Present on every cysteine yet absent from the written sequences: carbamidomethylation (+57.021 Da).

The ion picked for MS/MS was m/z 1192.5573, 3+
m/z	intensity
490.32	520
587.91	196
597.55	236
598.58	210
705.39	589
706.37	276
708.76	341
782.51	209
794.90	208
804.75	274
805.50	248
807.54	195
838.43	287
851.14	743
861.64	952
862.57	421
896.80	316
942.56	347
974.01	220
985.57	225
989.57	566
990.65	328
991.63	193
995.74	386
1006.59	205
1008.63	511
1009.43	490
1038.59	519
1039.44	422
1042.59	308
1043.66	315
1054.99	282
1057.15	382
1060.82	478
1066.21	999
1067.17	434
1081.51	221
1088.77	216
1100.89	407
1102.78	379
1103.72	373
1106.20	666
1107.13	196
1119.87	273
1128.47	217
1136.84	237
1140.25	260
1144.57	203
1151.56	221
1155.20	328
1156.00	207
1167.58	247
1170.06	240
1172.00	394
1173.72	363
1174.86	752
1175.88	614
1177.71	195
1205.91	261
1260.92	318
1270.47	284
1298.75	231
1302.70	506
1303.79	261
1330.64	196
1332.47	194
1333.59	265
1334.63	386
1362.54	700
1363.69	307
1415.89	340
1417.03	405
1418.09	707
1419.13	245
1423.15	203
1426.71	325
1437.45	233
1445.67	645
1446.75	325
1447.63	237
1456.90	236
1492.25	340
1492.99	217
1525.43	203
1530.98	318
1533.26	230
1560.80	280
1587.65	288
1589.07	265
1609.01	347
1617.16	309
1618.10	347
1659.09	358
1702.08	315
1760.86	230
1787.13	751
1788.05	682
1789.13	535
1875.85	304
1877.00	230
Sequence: IFSDMMQGKEYDDSIDLGDIEALQGVSKFPAR
Estimated probability: 99%
Alternative assignments: -
Modifications: none | Error: -12.8 ppm | Bonds covered: 24 of 31 | Protein: Zinc-dependent sulfurtransferase SufU (sufU, O32163) | Protein positions: 94-125 | Residues the ladder does not order: S3-M6, S14-I15, S27-K28, P30-R32
Peaks accounted for:
* 490.32 = y4
* 705.39 = y6
* 804.75 = y7
* 861.64 = y8
* 989.57 = y9
* 1102.78 = y10
* 1173.72 = y11
* 1302.70 = y12
* 1415.89 = y13
* 1530.98 = y14
* 1587.65 = y15
* 851.14 = y16²⁺
* 1008.63 = y19²⁺
* 1066.21 = y20²⁺
* 1333.59 = y24²⁺
* 1362.54 = y25²⁺
* 1426.71 = y26²⁺
* 1106.20 = y30³⁺
* 1155.20 = y31³⁺
* 1038.59 = b9
* 1167.58 = b10
* 1330.64 = b11
* 1445.67 = b12
* 1560.80 = b13
* 1760.86 = b15
* 1875.85 = b16
* 1617.16 = b29²⁺
* 706.37 = y6 M+1
* 862.57 = y8 M+1
* 990.65 = y9 M+1
* 1039.44 = b9 M+1
* 1303.79 = y12 M+1
* 1446.75 = b12 M+1
* 1877.00 = b16 M+1

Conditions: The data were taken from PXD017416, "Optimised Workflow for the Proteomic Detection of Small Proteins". organism=Bacillus subtilis subsp. subtilis str. 168. Conditions of this sample: strain: 168 trp+; material: cells (intracellular proteins); extract: Arg-C digest; method: LTQ Orbitrap Elite, CID. Fragmented by CID. The fragment scans are low resolution (about ±0.5 m/z).